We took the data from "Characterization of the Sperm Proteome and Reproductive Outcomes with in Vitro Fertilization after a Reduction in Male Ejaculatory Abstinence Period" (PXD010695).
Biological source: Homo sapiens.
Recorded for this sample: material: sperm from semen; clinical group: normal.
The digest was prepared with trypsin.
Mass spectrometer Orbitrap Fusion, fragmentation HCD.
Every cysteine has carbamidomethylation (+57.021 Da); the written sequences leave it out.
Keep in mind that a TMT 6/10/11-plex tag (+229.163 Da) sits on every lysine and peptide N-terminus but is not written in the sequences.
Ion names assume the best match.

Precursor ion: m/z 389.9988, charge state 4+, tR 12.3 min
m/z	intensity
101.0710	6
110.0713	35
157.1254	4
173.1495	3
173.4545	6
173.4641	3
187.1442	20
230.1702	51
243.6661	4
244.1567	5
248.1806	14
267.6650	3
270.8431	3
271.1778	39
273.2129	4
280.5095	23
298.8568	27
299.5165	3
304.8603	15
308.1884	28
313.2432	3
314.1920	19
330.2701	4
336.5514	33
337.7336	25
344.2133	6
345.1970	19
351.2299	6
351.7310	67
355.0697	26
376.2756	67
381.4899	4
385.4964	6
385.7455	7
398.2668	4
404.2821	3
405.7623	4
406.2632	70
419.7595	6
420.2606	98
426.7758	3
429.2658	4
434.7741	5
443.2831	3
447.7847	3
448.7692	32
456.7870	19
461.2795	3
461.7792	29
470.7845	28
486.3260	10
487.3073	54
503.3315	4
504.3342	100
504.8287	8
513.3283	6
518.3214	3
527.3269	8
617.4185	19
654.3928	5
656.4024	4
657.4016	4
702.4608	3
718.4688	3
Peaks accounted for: [(376.28, "y1+ +K"), (504.33, "y2+ +Q"), (617.42, "y3+ +L"), (718.47, "y4+ +T"), (345.20, "b1+ +D"), (702.46, "b2+ +K"), (351.73, "b2++"), (420.26, "b3++ +H"), (280.51, "b3+++"), (470.78, "b4++ +T"), (314.19, "b4+++"), (527.33, "b5++ +L"), (486.33, "y2-H2O+"), (487.31, "y2-NH3+"), (244.16, "y2-NH3++"), (461.78, "b4-H2O++"), (518.32, "b5-H2O++"), (385.50, "precursor-H2O++++"), (385.75, "precursor-NH3++++"), (101.07, "Q immonium"), (110.07, "H immonium"), (230.17, "cleaved tag")]
Interpretation: DKHTLQK (98%)
Modified residues: only the fixed ones
Monoisotopic mass: 1555.9655 Da
Mass error: +0.4 ppm
Intensity explained: 58%
Bonds covered: 6 of 6
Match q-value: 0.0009
Protein's organism: Homo sapiens
Measured neutral mass: 1555.966 Da
Order not fixed by the main ion series: none